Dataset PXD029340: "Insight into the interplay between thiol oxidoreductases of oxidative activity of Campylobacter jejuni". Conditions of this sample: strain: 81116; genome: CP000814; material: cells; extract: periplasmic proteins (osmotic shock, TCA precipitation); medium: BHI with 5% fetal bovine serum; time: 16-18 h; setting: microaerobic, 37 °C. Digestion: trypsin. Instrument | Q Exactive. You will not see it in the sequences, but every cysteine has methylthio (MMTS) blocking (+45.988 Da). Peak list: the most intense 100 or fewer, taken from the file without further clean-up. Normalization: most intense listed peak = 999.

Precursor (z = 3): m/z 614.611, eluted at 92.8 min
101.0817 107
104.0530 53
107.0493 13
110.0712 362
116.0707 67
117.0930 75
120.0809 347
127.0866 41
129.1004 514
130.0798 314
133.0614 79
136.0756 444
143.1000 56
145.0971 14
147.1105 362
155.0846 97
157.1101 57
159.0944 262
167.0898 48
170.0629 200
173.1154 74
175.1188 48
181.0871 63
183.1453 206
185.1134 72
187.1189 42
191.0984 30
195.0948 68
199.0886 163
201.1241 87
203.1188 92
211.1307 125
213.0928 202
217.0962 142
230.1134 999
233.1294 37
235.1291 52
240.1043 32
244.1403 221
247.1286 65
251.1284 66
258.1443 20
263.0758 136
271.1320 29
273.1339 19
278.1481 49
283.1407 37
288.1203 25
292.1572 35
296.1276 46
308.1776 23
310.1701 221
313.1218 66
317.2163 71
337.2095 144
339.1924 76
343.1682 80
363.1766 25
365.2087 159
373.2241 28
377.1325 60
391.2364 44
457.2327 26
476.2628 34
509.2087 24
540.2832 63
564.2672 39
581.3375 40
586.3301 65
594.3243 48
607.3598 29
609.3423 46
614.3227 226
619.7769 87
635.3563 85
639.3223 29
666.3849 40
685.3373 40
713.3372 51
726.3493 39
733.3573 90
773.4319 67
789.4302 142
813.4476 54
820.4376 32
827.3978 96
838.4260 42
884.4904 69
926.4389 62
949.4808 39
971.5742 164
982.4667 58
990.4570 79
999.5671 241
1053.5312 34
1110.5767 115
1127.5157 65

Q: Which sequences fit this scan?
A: M(+15.99)DNPLQHYTADMVYK
P(correct): 99%
Lower-ranked matches: none

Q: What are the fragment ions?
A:
104.0530: M immonium
110.0712: H immonium
129.1004: y1-H2O
136.0756: Y immonium
147.1105: y1
310.1701: y2
540.2832: y4
564.2672: y9 2+
619.7769: y10-NH3 2+
726.3493: y6
733.3573: y12 2+
827.3978: y7
990.4570: y8
1127.5157: y9

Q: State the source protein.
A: trimethylamine-N-oxide reductase (F0865_08325, A0A695GJF5), residues 74 to 88 (other genes whose proteins hold it: 24).

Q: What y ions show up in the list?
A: y1, y2, y4, y6, y7, y8, y9 and y12.

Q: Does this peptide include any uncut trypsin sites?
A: No site was missed.

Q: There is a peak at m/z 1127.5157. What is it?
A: The signal at m/z 1127.5157 corresponds to y9, namely the last 9 residues (HYTADMVYK), charge 1+.